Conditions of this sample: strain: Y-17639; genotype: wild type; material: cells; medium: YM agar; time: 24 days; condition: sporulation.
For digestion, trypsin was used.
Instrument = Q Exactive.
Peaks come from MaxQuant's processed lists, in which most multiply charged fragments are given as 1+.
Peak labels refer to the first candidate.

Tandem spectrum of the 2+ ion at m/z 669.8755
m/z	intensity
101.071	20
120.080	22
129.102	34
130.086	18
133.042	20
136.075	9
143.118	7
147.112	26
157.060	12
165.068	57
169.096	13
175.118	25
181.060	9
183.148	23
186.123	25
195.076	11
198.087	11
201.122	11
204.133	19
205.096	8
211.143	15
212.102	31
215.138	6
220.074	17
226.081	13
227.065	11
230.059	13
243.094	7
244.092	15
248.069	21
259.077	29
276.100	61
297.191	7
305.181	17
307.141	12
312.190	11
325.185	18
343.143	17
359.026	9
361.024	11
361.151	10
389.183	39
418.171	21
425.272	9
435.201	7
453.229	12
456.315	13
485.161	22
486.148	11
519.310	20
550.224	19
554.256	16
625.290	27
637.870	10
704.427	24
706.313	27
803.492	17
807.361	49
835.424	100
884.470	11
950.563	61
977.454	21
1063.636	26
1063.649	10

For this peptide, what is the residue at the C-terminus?
Lysine [K].

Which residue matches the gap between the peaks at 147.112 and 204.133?
For a gap of 57.021, the match is glycine (G), with residue mass 57.021.

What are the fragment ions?
101.071 Q immonium
120.080 F immonium
129.102 y1-H2O
130.086 y1-NH3
147.112 y1
186.123 y2-H2O
204.133 y2
212.102 b2-CH4SO
259.077 b2-NH3
276.100 b2
305.181 y3
325.185 b3-CH4SO
389.183 b3
519.310 y5
637.870 prec-CH4SO^2
704.427 y6
803.492 y7
950.563 y8
1063.649 y9

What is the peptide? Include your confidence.
M(+15.99)QIFVK(+57.02)TLTGK [90%]

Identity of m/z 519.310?
The annotation at m/z 519.310 is y5, which stands for the last 5 residues (TLTGK), charge 1+.

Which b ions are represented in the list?
b2 and b3.